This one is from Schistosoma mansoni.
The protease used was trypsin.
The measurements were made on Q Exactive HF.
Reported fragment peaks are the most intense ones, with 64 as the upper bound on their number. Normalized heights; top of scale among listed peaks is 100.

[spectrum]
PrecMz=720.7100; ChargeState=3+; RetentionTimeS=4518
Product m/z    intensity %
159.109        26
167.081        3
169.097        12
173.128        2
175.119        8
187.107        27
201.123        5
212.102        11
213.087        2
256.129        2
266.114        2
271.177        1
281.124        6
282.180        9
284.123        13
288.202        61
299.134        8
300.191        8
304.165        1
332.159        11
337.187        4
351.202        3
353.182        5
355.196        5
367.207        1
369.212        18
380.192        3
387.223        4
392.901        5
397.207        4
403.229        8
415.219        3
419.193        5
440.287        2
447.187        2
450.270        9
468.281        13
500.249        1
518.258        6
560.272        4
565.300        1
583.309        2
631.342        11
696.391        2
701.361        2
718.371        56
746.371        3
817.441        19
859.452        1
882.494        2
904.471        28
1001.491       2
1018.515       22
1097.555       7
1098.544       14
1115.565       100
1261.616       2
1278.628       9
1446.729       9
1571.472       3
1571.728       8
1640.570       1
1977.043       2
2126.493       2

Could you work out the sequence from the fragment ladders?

The precursor sits at m/z 720.7100 with charge 3+, so the neutral mass is 2159.108 Da.

For the y series, read from the C-terminus and start from water plus a proton (19.018):
y1 175.119: +156.101 = R
y2 288.202: +113.083 = L/I
y3 403.229: +115.027 = D
y4 518.258: +115.029 = D
y5 631.342: +113.084 = L/I
y6 718.371: +87.029 = S
y7 817.441: +99.070 = V
y8 904.471: +87.030 = S
y9 1018.515: +114.044 = N
y10 1115.565: +97.050 = P
y11 1278.628: +163.063 = Y
y13 1446.729: +168.101 = possibly A + P (order not shown)
How far from the last y ion to MH+? 713.39 = a gap (residues unknown)

Series: b; read from: N-terminus; start: a proton (1.007):
b2 187.107: +186.100 = possibly S + V (order not shown)
b3 300.191: +113.084 = L/I
b4 387.223: +87.032 = S
b(n) 882.494: +495.271 = a gap (residues unknown)

The complement of y 1446.729 lies 327.17 from b 387.223: a gap (residues unknown)

From these steps alone: [gap 186.100]LS[gap 327.17][gap 168.101]YPNSVSLDDLR. L is written for L/I.

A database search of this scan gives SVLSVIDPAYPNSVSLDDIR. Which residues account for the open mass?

186.100 Da is SV, whose residues add up to 186.100.
327.17 Da is VID, whose residues add up to 327.179.
168.101 Da is PA, whose residues add up to 168.090.
The whole peptide comes to 2159.111 Da, against 2159.108 measured.

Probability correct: 99%
Ion assignments: y1 175.119; y2 288.202; y3 403.229; y4 518.258; y5 631.342; y6 718.371; y7 817.441; y8 904.471; y9 1018.515; y10 1115.565; y11 1278.628; y13 1446.729; b2 187.107; b3 300.191; b4 387.223; b9 882.494; y2-NH3 271.177; y4-H2O 500.249; y9-NH3 1001.491; y10-H2O 1097.555; y10-NH3 1098.544; b2-H2O 169.097; b3-H2O 282.180; b4-H2O 369.212; b5-H2O 468.281; b7-H2O 696.391; internal-LS-CO 173.128; internal-LS 201.123; internal-PN 212.102; internal-DP 213.087; internal-PNS-H2O 281.124; internal-DPA 284.123; internal-PNS 299.134; internal-PAY 332.159; internal-IDPA 397.207; internal-SVID 415.219; internal-DPAY 447.187